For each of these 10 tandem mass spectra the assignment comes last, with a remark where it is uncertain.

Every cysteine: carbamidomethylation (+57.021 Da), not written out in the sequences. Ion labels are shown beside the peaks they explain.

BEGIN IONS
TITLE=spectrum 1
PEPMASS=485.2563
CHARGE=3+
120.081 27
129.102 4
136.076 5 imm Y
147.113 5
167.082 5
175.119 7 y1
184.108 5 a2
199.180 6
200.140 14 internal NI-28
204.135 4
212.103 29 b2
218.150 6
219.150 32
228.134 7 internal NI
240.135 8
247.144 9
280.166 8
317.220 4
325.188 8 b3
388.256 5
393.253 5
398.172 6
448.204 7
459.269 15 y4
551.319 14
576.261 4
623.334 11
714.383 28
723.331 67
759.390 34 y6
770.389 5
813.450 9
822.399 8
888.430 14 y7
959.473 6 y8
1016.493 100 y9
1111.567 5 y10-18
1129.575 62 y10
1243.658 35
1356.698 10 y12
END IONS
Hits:
  PNIIGAEHYNVAR: secure
Modified residues: none | Molecular formula: C64H100N20O19 | Neutral mass: 1452.747 Da | Residues the ladder does not order: H8-Y9, N10-A12

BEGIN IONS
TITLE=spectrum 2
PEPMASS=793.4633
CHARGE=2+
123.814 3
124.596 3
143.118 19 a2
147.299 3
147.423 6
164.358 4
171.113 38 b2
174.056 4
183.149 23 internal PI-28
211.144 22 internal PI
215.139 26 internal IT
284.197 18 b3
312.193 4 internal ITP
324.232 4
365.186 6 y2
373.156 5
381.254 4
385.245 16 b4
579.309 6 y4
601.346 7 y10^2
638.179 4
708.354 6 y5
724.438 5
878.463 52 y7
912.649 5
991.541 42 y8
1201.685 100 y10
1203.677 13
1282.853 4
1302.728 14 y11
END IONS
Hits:
  AVITPIIGIETLW(diox)K: probable
Modified residues: dioxidation on W13 | Molecular formula: C75H124N16O21 | Neutral mass: 1584.912 Da | Residues the ladder does not order: A1-V2, P5-I6, G8-I9, T11-L12, W13-K14

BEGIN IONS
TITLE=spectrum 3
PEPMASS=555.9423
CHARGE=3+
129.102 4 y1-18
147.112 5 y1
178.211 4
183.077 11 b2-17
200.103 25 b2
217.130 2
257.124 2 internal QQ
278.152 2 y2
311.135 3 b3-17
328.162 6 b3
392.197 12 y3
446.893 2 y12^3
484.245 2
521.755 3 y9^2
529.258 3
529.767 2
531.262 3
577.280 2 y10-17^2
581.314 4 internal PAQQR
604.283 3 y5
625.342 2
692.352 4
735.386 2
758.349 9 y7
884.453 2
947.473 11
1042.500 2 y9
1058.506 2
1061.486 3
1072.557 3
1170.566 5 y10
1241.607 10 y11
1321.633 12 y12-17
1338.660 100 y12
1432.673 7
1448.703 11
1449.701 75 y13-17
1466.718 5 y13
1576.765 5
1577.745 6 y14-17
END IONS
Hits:
  AQQPAQQRPGPN(deam)NMK: probable
Modified residues: deamidation on N12 | Molecular formula: C68H112N24O23S | Neutral mass: 1664.805 Da | Residues the ladder does not order: A1-Q2, Q7-R8, P9-G10, P11-N12

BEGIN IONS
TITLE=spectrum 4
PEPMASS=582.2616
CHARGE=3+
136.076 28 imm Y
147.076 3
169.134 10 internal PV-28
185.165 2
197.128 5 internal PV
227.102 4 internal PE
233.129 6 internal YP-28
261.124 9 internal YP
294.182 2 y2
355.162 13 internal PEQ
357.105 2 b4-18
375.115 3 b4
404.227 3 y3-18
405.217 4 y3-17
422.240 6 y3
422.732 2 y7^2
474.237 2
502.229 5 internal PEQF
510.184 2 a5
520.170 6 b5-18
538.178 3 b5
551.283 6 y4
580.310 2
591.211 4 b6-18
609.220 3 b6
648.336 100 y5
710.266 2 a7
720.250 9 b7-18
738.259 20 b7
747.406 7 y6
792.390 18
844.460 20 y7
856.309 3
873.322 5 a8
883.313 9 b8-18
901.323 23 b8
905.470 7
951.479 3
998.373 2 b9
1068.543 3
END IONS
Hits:
  SN(deam)GDYAEYPVPEQFK: probable
Modified residues: deamidation on N2 | Molecular formula: C79H109N17O28 | Neutral mass: 1743.763 Da | Residues the ladder does not order: S1-D4, F14-K15

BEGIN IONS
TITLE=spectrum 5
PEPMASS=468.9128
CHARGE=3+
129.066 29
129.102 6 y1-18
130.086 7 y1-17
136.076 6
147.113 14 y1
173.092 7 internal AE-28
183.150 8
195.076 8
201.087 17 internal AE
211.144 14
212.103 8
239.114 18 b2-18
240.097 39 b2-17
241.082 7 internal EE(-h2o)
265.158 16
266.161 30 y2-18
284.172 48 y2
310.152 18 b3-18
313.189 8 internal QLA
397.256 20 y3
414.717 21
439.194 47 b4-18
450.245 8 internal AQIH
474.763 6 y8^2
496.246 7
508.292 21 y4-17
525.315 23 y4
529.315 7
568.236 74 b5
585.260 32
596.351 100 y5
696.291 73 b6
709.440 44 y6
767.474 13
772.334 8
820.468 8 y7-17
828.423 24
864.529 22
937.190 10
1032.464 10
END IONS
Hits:
  QQAEE(-h2o)QLAQIHK: favoured
  QQAE(-h2o)EQLAQIHK: outside chance
Neutral mass: 1403.717 Da

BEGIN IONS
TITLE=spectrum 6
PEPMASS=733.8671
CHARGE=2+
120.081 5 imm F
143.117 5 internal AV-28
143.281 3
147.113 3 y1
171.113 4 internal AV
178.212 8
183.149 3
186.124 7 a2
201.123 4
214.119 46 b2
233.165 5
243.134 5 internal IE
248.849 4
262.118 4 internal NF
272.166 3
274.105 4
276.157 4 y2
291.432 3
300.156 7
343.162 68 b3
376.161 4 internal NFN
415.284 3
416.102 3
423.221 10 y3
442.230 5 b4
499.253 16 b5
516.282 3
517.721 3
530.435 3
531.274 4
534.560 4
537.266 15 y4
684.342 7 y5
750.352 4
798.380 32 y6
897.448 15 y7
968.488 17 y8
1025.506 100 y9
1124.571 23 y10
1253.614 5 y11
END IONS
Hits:
  (carb)-GIEVGAVNFNFEK: probable
Modified residues: carbamylation on the N-terminus | Molecular formula: C66H99N17O21 | Neutral mass: 1465.720 Da | Residues the ladder does not order: G1-I2

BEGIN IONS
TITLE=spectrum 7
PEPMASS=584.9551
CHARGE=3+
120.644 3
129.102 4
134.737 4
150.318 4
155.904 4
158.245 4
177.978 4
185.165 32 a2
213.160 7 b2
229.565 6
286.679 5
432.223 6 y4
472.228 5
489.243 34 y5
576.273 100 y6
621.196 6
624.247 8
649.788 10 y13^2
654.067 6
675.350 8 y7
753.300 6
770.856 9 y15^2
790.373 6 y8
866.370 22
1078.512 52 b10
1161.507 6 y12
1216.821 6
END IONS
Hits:
  VLLEHAGQN(deam)DVSGAEGR: probable
  VLLEHAGQ(deam)NDVSGAEGR: outside chance
Modified residues: deamidation on N9 | Molecular formula: C72H117N23O28 | Neutral mass: 1751.843 Da | Residues the ladder does not order: V1-L2, L3-E4, A6-N9, A14-R17

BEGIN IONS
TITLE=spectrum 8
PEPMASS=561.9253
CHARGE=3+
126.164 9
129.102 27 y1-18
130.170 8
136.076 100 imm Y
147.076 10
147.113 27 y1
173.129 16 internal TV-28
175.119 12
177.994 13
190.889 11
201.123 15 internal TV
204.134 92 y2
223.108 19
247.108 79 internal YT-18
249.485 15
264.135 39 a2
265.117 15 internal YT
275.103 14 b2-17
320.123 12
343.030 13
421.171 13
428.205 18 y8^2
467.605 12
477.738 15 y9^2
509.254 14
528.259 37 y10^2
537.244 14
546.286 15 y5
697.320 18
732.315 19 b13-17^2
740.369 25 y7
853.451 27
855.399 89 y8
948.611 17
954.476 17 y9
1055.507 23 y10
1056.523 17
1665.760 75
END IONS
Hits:
  QYSSYTVDGHNLN(deam)GK: probable
  QYSSYTVDGHN(deam)LNGK: outside chance
Modified residues: deamidation on N13 | Molecular formula: C72H106N20O27 | Neutral mass: 1682.754 Da | Residues the ladder does not order: Q1-Y5, G9-H10, N11-N13

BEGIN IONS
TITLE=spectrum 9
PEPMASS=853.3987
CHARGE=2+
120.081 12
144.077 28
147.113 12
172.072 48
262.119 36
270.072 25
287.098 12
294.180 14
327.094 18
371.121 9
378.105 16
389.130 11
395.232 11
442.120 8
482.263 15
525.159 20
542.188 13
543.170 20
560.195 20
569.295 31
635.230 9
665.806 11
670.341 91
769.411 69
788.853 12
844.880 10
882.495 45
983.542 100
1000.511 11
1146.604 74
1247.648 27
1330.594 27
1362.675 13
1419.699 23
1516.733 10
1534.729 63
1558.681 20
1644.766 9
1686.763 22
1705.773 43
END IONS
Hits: none found
Neutral mass: 1704.783 Da

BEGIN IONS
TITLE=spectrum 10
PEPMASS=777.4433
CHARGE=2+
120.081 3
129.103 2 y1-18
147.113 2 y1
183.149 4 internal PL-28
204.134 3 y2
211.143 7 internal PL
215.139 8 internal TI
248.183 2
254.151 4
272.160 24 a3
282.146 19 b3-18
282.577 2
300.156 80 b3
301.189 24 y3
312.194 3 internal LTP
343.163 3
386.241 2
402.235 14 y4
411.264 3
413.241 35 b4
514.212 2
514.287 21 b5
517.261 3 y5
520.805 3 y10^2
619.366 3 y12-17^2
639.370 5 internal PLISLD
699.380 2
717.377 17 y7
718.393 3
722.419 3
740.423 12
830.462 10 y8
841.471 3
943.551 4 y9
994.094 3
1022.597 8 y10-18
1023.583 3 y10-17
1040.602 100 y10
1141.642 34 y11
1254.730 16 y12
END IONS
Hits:
  (fo)-GTILTPLISLDTPGK: probable
Modified residues: formylation on the N-terminus | Molecular formula: C70H120N16O23 | Neutral mass: 1552.872 Da | Residues the ladder does not order: G1-I3, S9-L10

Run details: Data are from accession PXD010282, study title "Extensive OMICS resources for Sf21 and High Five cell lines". Species in the dataset: Spodoptera frugiperda and Trichoplusia ni. Cleavage enzyme: trypsin. Note that fragments of known charge are reported as if singly charged.